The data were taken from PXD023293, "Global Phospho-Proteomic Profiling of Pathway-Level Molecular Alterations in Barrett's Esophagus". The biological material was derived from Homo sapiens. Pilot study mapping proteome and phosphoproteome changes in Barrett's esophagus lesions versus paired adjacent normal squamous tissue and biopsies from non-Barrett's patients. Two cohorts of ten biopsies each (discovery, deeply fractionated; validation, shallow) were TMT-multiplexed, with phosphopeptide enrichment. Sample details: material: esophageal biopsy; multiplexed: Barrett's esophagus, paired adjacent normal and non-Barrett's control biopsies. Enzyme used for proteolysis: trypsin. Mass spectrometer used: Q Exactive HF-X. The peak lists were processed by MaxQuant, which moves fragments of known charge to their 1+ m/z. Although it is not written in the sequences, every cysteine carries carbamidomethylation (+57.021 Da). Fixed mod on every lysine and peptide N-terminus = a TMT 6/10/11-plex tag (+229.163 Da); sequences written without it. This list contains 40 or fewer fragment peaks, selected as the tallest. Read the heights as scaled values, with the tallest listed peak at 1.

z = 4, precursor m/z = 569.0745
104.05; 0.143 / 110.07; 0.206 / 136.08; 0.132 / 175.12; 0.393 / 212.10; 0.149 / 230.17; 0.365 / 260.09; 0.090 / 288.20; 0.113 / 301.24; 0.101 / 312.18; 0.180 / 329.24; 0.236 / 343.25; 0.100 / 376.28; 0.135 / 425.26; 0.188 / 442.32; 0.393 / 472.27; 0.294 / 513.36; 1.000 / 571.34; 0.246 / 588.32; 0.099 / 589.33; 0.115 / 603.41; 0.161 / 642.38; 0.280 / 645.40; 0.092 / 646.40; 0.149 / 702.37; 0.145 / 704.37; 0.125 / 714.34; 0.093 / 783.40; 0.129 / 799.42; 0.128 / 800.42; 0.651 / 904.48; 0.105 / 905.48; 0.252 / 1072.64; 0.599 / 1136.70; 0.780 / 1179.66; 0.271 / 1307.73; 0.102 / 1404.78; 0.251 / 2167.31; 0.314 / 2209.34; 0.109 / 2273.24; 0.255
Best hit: NQVALNPQNTVFDAKR 99%
Elemental formula: C94[13C]8H167N27[15N]2O29
Monoisotopic mass: 2272.2694 Da
Error: -0.2 ppm
Bonds covered: 8 of 15
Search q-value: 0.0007
Species: Homo sapiens
Neutral mass: 2272.269 Da
Annotation:
y1 +R 175.12
y3 +AK 603.41
y8 1179.66
y9 +Q 1307.73
y10 +P 1404.78
b2 +NQ 472.27
b3 +V 571.34
b4 +A 642.38
tag ion 230.17